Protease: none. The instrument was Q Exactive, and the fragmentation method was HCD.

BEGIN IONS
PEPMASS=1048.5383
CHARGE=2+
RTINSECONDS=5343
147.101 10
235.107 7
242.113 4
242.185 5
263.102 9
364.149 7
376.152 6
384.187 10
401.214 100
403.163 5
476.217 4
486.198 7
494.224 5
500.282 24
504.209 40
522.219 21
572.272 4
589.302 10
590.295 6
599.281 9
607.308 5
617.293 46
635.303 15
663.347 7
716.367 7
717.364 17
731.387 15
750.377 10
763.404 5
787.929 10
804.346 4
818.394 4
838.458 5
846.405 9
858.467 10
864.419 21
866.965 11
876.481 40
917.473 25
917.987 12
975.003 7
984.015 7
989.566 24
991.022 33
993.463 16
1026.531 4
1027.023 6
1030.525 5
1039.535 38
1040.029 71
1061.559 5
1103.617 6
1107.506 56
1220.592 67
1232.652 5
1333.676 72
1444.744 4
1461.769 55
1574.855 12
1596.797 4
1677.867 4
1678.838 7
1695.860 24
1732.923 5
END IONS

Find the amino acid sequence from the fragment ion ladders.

Given a precursor m/z of 1048.5383 and a charge of 2+, the neutral mass equals 2095.062 Da.

y-ion series, C-terminus onward, starting at 19.018 (water plus a proton):
y? 401.214: +382.196 = an open gap
y? 500.282: +99.068 = V
y? 663.347: +163.065 = Y
y? 750.377: +87.030 = S
y? 864.419: +114.042 = N
y? 993.463: +129.044 = E
y? 1107.506: +114.043 = N
y? 1220.592: +113.086 = L/I
y? 1333.676: +113.084 = L/I
y? 1461.769: +128.093 = K
y? 1574.855: +113.086 = L/I
y? 1732.923: +158.068 = a gap that could be A + S, or G + T
From the final y ion to the whole peptide (MH+): 363.15 = an open gap

Take a proton (1.007) as the start and read the b series from the N-terminus:
b2 263.102: +262.095 = a gap that could be D + F, or M + M
b3 364.149: +101.047 = T
b5 522.219: +158.070 = a gap that could be A + S, or G + T
b6 635.303: +113.084 = L/I
b7 763.404: +128.101 = K
b8 876.481: +113.077 = L/I
b9 989.566: +113.085 = L/I
b10 1103.617: +114.051 = N
b11 1232.652: +129.035 = E
b? 1596.797: +364.145 = an open gap
b? 1695.860: +99.063 = V
Whole peptide (MH+, less water) minus the last b ion: 382.20 = an open gap

Sequence with mass gaps: [gap 262.095]T[gap 158.070]LKLLNENSYV[gap 382.196]. Any L could be I.

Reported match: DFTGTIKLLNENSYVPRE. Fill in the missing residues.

262.095: DF, 262.095 by calculation
158.070: GT, 158.069 by calculation
382.196: PRE, 382.196 by calculation
Calculated mass 2095.059 Da; observed 2095.062 Da.

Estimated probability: 99%
Ion assignments: 401.214 is y3, 500.282 is y4, 663.347 is y5, 750.377 is y6, 864.419 is y7, 993.463 is y8, 1107.506 is y9, 1220.592 is y10, 1333.676 is y11, 1461.769 is y12, 731.387 is y12++, 1574.855 is y13, 787.929 is y13++, 838.458 is y14++, 1732.923 is y15, 866.965 is y15++, 991.022 is y17++, 263.102 is b2, 364.149 is b3, 522.219 is b5, 635.303 is b6, 763.404 is b7, 876.481 is b8, 989.566 is b9, 1103.617 is b10, 1232.652 is b11, 717.364 is b13++, 1596.797 is b14, 1695.860 is b15, 975.003 is b17++, 384.187 is y3-NH3, 846.405 is y7-H2O, 1444.744 is y12-NH3, 403.163 is b4-H2O, 504.209 is b5-H2O, 617.293 is b6-H2O, 858.467 is b8-H2O, 1678.838 is b15-NH3, 235.107 is a2, 494.224 is a5, 607.308 is a6, 1039.535 is precursor-H2O++, 1040.029 is precursor-NH3++, 242.185 is int. IK